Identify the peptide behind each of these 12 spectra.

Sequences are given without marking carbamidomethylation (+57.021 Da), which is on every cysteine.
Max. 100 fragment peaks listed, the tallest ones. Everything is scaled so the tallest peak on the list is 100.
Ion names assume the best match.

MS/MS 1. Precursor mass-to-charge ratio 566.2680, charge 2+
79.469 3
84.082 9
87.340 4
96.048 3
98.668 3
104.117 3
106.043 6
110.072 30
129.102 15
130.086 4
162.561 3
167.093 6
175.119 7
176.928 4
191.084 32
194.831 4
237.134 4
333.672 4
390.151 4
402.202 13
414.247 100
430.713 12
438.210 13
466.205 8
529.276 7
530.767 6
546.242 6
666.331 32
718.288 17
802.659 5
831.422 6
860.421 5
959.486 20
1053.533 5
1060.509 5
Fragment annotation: 110.072 Imm-H, 175.119 y(1)+, 333.672 y(6)++, 402.202 y(7)++, 414.247 y(4)+, 430.713 y(8)++, 438.210 a(5)+, 466.205 b(5)+, 529.276 y(5)+, 666.331 y(6)+, 718.288 b(7)+, 860.421 y(8)+, 959.486 y(9)+
Suggested sequence: GDVGHHDPAAR - 99%
Calculated mass: 1130.5217 Da
Explained intensity: 66%
Taxon: Streptomyces rimosus
Residues the ladder does not order: G1-D2, P8-A10

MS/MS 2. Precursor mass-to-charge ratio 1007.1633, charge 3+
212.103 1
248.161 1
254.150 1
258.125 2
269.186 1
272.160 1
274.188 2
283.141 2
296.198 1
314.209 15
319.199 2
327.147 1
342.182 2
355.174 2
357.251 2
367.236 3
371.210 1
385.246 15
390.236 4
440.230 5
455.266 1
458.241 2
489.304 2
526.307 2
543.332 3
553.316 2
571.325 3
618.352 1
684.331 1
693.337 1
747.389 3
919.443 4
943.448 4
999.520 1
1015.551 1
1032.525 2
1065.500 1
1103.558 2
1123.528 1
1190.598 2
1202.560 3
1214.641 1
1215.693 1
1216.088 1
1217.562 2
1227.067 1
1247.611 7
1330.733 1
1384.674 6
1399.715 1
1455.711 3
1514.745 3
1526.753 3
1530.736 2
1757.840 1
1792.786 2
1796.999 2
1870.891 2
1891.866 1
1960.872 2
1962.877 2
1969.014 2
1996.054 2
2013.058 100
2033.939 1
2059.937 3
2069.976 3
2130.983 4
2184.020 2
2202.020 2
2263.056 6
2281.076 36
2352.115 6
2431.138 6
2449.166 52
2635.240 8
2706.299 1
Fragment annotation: 212.103 internal PN, 248.161 y(2)+, 254.150 internal SAL-H2O, 258.125 internal AW, 272.160 internal SAL, 283.141 internal APN, 296.198 b(3)-H2O+, 314.209 b(3)+, 319.199 y(3)+, 355.174 internal AWP, 357.251 a(4)+, 367.236 b(4)-H2O+, 371.210 internal IAW, 385.246 b(4)+, 390.236 y(4)+, 489.304 y(5)+, 543.332 a(5)+, 553.316 b(5)-H2O+, 571.325 b(5)+, 618.352 y(6)+, 684.331 y(14)-NH3++, 747.389 y(7)+, 919.443 y(9)+, 1032.525 y(10)+, 1103.558 y(11)+, 1190.598 y(12)+, 1216.088 y(25)-H2O++, 1247.611 y(13)+, 1384.674 y(14)+, 1455.711 y(15)+, 1526.753 y(16)+, 1870.891 y(19)+, 2069.976 y(21)+, 2184.020 y(22)+, 2263.056 y(23)-H2O+, 2281.076 y(23)+, 2352.115 y(24)+, 2431.138 y(25)-H2O+, 2449.166 y(25)+, 2635.240 y(26)+, 2706.299 y(27)+
Suggested sequence: SIIAWPAPNAQNTEAAHGSALGDEEVAATK - 99%
Calculated mass: 3018.4683 Da
Explained intensity: 57%
Taxon: Streptomyces rimosus
Residues the ladder does not order: S1-I3, A10-Q11, N12-E14, G22-D23, T29-K30

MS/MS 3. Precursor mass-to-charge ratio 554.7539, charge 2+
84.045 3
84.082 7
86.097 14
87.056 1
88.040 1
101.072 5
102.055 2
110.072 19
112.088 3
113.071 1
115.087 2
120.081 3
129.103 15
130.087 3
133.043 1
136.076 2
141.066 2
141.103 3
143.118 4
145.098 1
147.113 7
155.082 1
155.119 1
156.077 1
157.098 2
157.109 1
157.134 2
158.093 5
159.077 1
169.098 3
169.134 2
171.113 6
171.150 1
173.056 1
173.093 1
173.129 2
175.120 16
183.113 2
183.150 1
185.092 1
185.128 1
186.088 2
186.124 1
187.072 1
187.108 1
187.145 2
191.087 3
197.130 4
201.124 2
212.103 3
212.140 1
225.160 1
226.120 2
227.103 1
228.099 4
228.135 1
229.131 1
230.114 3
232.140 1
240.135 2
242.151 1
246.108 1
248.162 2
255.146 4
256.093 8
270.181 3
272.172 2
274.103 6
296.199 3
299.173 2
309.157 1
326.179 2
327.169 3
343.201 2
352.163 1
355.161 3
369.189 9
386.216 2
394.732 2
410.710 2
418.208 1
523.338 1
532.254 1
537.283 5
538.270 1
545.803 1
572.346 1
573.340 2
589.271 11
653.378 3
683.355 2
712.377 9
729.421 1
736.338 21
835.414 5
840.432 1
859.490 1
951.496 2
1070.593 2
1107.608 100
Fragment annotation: 84.045 Imm-E-H2O, 87.056 Imm-N, 88.040 a(1)+, 102.055 Imm-E, 112.088 Imm-R-NH3, 120.081 Imm-F, 157.109 y(1)-H2O+, 158.093 y(1)-NH3+, 173.056 b(2)+, 175.120 y(1)+, 246.108 a(3)+, 256.093 b(3)-H2O+, 274.103 b(3)+, 355.161 b(4)-H2O+, 418.208 y(3)+, 532.254 y(4)+, 589.271 y(5)+, 736.338 y(6)+, 835.414 y(7)+
Suggested sequence: DGTVFGNNER - 99%
Calculated mass: 1107.4945 Da
Explained intensity: 22%
Taxon: Streptomyces rimosus
Residues the ladder does not order: D1-G2, N8-E9

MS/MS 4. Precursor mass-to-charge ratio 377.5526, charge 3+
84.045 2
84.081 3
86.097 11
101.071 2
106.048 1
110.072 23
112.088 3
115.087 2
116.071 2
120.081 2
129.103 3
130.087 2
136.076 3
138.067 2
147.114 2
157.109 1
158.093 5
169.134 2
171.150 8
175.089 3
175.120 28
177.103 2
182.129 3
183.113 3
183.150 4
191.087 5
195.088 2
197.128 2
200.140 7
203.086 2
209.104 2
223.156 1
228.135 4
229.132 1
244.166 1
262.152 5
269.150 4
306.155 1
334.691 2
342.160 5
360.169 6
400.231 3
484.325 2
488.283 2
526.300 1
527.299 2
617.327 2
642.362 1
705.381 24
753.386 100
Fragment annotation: 84.045 Imm-Q-NH3, 101.071 Imm-Q, 110.072 Imm-H, 112.088 Imm-R-NH3, 157.109 y(1)-H2O+, 158.093 y(1)-NH3+, 171.150 a(2)+, 175.120 y(1)+, 269.150 y(4)++, 306.155 internal PAH, 400.231 y(3)+, 705.381 y(6)+
Suggested sequence: VVQVPAHPQR - 90%
Calculated mass: 1129.6356 Da
Explained intensity: 34%
Taxon: Streptomyces rimosus
Residues the ladder does not order: V1-V4, P5-A6, P8-Q9

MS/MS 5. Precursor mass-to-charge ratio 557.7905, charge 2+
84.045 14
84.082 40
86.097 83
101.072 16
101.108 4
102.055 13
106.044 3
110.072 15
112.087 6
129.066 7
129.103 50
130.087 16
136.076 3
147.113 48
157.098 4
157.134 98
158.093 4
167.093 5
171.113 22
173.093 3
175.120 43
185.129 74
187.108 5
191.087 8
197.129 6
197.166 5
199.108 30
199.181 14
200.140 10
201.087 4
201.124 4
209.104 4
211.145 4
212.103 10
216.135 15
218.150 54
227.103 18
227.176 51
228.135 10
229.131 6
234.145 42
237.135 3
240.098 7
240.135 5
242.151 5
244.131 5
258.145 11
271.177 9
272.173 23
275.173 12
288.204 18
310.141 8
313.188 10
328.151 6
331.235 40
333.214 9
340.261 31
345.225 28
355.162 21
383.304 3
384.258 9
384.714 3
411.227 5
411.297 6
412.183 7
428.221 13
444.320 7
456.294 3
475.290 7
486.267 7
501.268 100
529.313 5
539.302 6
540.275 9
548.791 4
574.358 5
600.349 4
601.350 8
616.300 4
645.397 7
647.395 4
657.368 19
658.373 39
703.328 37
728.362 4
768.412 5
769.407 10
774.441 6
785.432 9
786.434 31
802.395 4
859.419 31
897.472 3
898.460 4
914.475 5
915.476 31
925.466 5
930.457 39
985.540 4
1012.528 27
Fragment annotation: 84.045 Imm-E-H2O, 84.082 Imm-K-NH3, 86.097 Imm-L/I, 101.072 Imm-Q, 101.108 Imm-K, 102.055 Imm-E, 129.103 y(1)-H2O+, 130.087 y(1)-NH3+, 147.113 y(1)+, 157.134 a(2)+, 185.129 b(2)+, 228.135 internal AGV, 242.151 internal LAG, 244.131 internal GVS, 258.145 y(2)-NH3+, 275.173 y(2)+, 313.188 b(4)+, 355.162 internal PEQ, 501.268 y(4)+, 548.791 precursor-H2O++, 616.300 y(5)+, 703.328 y(6)+, 802.395 y(7)+, 859.419 y(8)+, 930.457 y(9)+
Suggested sequence: ALAGVSDPEQK - 99%
Calculated mass: 1113.5666 Da
Explained intensity: 45%
Taxon: Streptomyces rimosus
Residues the ladder does not order: A1-L2, P8-E9

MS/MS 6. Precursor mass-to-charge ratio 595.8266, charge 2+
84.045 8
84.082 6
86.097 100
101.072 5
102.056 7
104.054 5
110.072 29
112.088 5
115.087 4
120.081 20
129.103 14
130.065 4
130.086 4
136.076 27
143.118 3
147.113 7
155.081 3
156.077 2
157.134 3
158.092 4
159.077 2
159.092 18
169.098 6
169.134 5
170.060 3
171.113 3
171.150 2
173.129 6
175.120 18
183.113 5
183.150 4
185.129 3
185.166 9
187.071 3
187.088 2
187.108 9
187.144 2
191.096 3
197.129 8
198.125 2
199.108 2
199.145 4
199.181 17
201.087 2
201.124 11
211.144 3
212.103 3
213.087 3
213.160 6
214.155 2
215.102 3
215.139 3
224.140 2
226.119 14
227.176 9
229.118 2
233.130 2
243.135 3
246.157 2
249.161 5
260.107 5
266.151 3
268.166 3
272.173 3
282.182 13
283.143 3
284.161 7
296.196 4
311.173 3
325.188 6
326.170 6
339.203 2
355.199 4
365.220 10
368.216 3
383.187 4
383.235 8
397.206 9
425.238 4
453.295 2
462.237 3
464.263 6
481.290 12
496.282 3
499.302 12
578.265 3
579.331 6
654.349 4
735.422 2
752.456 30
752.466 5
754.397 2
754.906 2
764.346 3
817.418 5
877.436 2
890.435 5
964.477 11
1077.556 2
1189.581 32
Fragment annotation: 84.082 Imm-K-NH3, 86.097 Imm-L/I, 120.081 Imm-F, 129.103 y(1)-H2O+, 130.086 y(1)-NH3+, 136.076 Imm-Y, 147.113 y(1)+, 199.181 a(2)+, 227.176 b(2)+, 397.206 y(3)+, 496.282 y(4)+, 654.349 y(6)+, 817.418 y(7)+, 964.477 y(8)+, 1077.556 y(9)+
Suggested sequence: ILFYTGVSYK - 99%
Calculated mass: 1189.6383 Da
Explained intensity: 33%
Taxon: Streptomyces rimosus
Residues the ladder does not order: T5-G6, S8-Y9

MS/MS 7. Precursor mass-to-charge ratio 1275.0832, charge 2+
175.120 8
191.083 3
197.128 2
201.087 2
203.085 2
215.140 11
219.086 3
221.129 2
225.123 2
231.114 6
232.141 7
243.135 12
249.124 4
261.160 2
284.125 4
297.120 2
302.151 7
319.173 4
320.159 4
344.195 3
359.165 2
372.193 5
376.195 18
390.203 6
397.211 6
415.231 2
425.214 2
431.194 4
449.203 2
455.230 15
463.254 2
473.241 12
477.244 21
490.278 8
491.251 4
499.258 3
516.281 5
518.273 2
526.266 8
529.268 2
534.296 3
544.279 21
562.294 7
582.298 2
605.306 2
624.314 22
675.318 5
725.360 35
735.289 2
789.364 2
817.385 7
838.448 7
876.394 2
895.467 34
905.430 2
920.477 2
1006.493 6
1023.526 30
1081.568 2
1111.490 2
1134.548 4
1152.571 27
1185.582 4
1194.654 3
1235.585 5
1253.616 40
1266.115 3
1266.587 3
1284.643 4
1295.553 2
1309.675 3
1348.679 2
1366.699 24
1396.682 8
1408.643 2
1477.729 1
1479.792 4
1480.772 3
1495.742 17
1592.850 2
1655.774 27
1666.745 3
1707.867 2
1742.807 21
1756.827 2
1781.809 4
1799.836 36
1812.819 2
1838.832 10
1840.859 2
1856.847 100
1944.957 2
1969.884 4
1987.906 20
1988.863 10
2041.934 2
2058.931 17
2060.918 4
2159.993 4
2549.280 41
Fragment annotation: 175.120 y(1)+, 203.085 internal AM, 215.140 a(2)+, 221.129 internal FT-CO, 225.123 b(2)-H2O+, 231.114 internal FT-H2O, 232.141 y(2)+, 243.135 b(2)+, 249.124 internal FT, 261.160 internal IF, 302.151 y(3)-NH3+, 319.173 y(3)+, 320.159 internal FTA, 359.165 y(4)-NH3+, 372.193 b(3)-H2O+, 376.195 y(4)+, 390.203 b(3)+, 463.254 a(4)+, 473.241 b(4)-H2O+, 477.244 y(5)+, 491.251 b(4)+, 534.296 a(5)+, 544.279 b(5)-H2O+, 562.294 b(5)+, 624.314 y(6)+, 675.318 b(6)-H2O+, 725.360 y(7)+, 789.364 b(8)-H2O+, 838.448 y(8)+, 876.394 b(9)-H2O+, 895.467 y(9)+, 1006.493 y(10)-NH3+, 1023.526 y(10)+, 1134.548 y(11)-H2O+, 1152.571 y(11)+, 1253.616 y(12)+, 1266.587 precursor-NH3++, 1348.679 y(13)-H2O+, 1366.699 y(13)+, 1477.729 y(14)-H2O+, 1495.742 y(14)+, 1655.774 y(15)+, 1742.807 y(16)+, 1781.809 y(17)-H2O+, 1799.836 y(17)+, 1838.832 y(18)-H2O+, 1856.847 y(18)+, 1969.884 y(19)-H2O+, 1987.906 y(19)+, 2058.931 y(20)+, 2159.993 y(21)+
Suggested sequence: EIFTAMGGSCELTEQGLTFTGSGR - 99%
Calculated mass: 2548.1574 Da
Explained intensity: 77%
Taxon: Streptomyces rimosus
Residues the ladder does not order: E1-I2

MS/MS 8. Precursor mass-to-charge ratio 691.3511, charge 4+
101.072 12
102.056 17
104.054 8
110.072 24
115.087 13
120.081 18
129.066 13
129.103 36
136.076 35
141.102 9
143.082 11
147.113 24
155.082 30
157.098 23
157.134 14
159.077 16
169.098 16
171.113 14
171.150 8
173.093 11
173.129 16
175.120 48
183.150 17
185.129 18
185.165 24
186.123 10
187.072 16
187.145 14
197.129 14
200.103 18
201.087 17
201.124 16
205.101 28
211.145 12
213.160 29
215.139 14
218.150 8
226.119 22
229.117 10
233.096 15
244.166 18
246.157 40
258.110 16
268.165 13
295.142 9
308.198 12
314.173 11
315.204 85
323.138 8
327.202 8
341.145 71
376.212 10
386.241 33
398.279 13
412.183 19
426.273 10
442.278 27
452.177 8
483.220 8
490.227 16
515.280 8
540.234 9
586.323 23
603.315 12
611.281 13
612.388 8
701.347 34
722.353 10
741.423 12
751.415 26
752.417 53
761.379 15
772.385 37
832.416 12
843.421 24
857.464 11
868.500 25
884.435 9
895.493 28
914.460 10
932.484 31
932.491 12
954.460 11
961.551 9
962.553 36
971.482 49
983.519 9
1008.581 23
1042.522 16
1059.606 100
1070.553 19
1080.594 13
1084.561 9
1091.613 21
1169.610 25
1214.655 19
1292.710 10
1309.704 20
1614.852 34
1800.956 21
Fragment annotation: 102.056 Imm-E, 129.103 y(1)-H2O+, 147.113 y(1)+, 171.113 b(2)+, 200.103 internal AAG, 201.124 y(2)-NH3+, 218.150 y(2)+, 226.119 internal PGA, 258.110 internal ADA, 315.204 y(3)+, 327.202 b(4)+, 341.145 internal PGAD, 386.241 y(4)+, 398.279 a(5)+, 412.183 internal PGADA, 426.273 b(5)+, 483.220 internal PGADAA, 515.280 y(5)+, 586.323 y(6)+, 701.347 y(7)+, 772.385 y(8)+, 843.421 y(9)+, 895.493 b(9)+, 914.460 y(10)+, 954.460 y(11)-NH3+, 971.482 y(11)+, 1008.581 b(10)+, 1042.522 y(12)+, 1091.613 b(11)-H2O+, 1309.704 b(13)+
Suggested sequence: LGVGVKPEDLTAEPGADAAGAAADAEAPAK - 99%
Calculated mass: 2761.3770 Da
Explained intensity: 36%
Taxon: Streptomyces rimosus
Residues the ladder does not order: L1-G2, V3-G4, K6-D9, T11-E13, P14-A18

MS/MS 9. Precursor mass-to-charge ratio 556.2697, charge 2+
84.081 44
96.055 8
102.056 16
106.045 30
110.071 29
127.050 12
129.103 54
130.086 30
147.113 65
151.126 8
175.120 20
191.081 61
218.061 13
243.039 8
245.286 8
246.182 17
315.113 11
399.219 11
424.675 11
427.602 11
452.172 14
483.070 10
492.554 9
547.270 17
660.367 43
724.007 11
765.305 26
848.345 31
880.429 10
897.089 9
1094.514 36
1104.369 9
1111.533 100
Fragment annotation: 84.081 Imm-K-NH3, 110.071 Imm-H, 129.103 y(1)-H2O+, 130.086 y(1)-NH3+, 147.113 y(1)+, 218.061 b(2)+, 246.182 y(2)+, 315.113 b(3)+, 399.219 y(8)++, 424.675 b(9)-H2O++, 452.172 b(4)+, 547.270 precursor-H2O++, 660.367 y(7)+, 765.305 b(8)+, 848.345 b(9)-H2O+, 1111.533 precursor+
Suggested sequence: CGPHGAGQTVK - 99%
Calculated mass: 1110.5240 Da
Explained intensity: 65%
Residues the ladder does not order: C1-G2, G5-Q8

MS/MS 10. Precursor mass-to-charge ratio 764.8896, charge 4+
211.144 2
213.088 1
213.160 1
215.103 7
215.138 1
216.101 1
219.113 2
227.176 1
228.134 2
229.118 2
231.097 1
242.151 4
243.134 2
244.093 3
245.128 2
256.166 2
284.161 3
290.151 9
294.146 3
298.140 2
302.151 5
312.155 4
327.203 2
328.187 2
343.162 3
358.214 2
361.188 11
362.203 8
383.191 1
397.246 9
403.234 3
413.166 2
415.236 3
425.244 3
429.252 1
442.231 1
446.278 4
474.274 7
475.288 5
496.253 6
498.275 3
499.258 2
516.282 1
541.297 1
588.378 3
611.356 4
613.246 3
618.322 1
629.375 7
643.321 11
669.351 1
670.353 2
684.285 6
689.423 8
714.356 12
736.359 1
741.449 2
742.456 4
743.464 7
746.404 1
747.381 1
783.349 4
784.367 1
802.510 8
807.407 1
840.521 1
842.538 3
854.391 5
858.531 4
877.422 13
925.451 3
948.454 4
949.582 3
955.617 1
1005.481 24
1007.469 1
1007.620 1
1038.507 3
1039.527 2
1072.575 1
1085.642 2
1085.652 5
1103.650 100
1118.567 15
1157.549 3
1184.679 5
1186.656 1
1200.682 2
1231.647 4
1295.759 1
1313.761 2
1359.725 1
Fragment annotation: 242.151 internal AVA, 244.093 internal GEG, 256.166 internal AAI, 290.151 b(3)+, 298.140 internal PAE, 361.188 b(4)+, 403.234 internal AFAL, 413.166 internal PAED, 429.252 internal FALP, 446.278 a(5)+, 474.274 b(5)+, 496.253 y(4)+, 613.246 internal PAEDAE, 643.321 y(5)+, 714.356 y(6)+, 877.422 y(7)+, 948.454 y(8)+, 1005.481 y(9)+, 1118.567 y(10)+, 1157.549 b(12)+, 1231.647 y(11)+
Suggested sequence: AAFALPAEDAEAVAAIGEGALLGAYAFSAYR - 90%
Calculated mass: 3055.5291 Da
Explained intensity: 33%
Taxon: Streptomyces rimosus
Residues the ladder does not order: A1-F3, P6-A12, V13-A20, S28-R31

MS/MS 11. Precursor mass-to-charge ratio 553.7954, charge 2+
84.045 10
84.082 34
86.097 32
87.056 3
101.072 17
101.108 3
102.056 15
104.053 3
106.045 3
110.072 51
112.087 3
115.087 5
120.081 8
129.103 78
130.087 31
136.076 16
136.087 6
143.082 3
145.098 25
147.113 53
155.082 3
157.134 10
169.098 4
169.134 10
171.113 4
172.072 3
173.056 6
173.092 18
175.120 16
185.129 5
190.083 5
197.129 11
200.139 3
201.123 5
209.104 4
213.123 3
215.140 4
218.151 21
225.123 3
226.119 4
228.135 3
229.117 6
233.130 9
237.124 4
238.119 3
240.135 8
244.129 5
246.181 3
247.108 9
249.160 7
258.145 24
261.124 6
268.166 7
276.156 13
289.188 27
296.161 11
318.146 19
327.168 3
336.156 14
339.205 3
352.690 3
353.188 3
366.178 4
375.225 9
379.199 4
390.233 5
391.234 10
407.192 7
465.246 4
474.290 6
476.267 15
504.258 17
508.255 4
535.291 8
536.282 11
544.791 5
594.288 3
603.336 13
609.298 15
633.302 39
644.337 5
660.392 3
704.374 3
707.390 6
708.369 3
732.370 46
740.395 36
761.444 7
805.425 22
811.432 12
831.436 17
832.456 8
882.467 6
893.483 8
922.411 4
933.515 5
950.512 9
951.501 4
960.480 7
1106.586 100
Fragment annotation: 84.045 a(1)+, 84.082 Imm-K-NH3, 86.097 Imm-L/I, 101.072 Imm-Q, 101.108 Imm-K, 102.056 Imm-E, 110.072 Imm-H, 129.103 y(1)-H2O+, 130.087 y(1)-NH3+, 147.113 y(1)+, 197.129 a(2)+, 225.123 b(2)+, 258.145 y(2)-H2O+, 268.166 a(3)+, 276.156 y(2)+, 296.161 b(3)+, 366.178 internal HEV, 375.225 y(3)+, 465.246 internal HEVV, 474.290 y(4)+, 504.258 b(5)+, 544.791 precursor-H2O++, 603.336 y(5)+, 633.302 b(6)+, 704.374 a(7)+, 732.370 b(7)+, 740.395 y(6)+, 811.432 y(7)+, 831.436 b(8)+, 882.467 y(8)+, 960.480 b(9)+, 1106.586 precursor+
Suggested sequence: [-17.0265]-QLAAHEVVEK - 99%
Calculated mass: 1105.5768 Da
Explained intensity: 59%
Taxon: Streptomyces rimosus
Residues the ladder does not order: Q1-L2

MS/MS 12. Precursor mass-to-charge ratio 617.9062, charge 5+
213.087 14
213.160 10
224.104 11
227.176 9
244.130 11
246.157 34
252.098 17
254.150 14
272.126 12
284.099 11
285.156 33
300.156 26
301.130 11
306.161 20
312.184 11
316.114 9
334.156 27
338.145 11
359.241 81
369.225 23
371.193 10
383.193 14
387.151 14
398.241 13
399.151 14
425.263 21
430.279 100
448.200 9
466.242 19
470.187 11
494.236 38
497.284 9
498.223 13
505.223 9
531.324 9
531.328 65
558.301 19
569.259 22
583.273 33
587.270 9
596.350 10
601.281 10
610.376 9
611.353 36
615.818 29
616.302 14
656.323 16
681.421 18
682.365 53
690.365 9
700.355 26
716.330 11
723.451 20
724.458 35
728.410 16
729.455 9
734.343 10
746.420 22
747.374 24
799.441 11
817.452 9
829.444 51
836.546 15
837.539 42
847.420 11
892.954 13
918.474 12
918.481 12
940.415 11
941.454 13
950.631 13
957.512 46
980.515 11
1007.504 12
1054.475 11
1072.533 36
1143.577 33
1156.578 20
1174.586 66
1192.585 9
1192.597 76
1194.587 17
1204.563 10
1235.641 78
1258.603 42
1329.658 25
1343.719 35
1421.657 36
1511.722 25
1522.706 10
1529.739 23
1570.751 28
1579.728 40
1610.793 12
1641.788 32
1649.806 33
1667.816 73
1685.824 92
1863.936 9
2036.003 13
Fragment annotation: 246.157 y(2)+, 254.150 internal GPV, 300.156 b(3)+, 316.114 internal DAE, 338.145 internal AEH, 359.241 y(3)+, 371.193 b(4)+, 387.151 internal ADAE, 430.279 y(4)+, 448.200 internal FWN, 505.223 internal FWNG, 531.324 y(5)+, 583.273 b(6)-H2O+, 601.281 b(6)+, 656.323 y(13)-H2O++, 700.355 b(7)+, 728.410 y(8)-H2O+, 746.420 y(8)+, 799.441 y(9)-H2O+, 817.452 y(9)+, 847.420 b(8)+, 892.954 y(18)++, 980.515 y(10)+, 1174.586 y(12)-H2O+, 1192.597 y(12)+, 1204.563 b(11)+, 1329.658 y(13)+, 1511.722 y(15)-H2O+, 1529.739 y(15)+, 1610.793 b(16)-NH3+, 1667.816 y(17)-H2O+, 1685.824 y(17)+, 1863.936 y(19)-H2O+, 2036.003 y(21)-NH3+
Suggested sequence: IADAETVFWNGPVGVAEHPDYAGGTTAIAR - 99%
Calculated mass: 3084.4941 Da
Explained intensity: 39%
Taxon: Streptomyces rimosus
Residues the ladder does not order: I1-D3, E5-T6, W9-G11, G14-V15, A16-E17, P19-D20, G23-T25, A29-R30

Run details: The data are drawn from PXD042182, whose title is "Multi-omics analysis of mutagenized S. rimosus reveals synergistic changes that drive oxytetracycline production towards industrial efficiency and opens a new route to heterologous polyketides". In terms of species, the sample is from Streptomyces rimosus subsp. rimosus. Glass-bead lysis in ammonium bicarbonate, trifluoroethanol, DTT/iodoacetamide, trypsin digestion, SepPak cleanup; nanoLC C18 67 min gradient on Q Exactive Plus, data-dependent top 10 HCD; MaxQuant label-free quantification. Proteolytic enzyme: trypsin. Charge deconvolution was applied to those fragments whose charge was readable.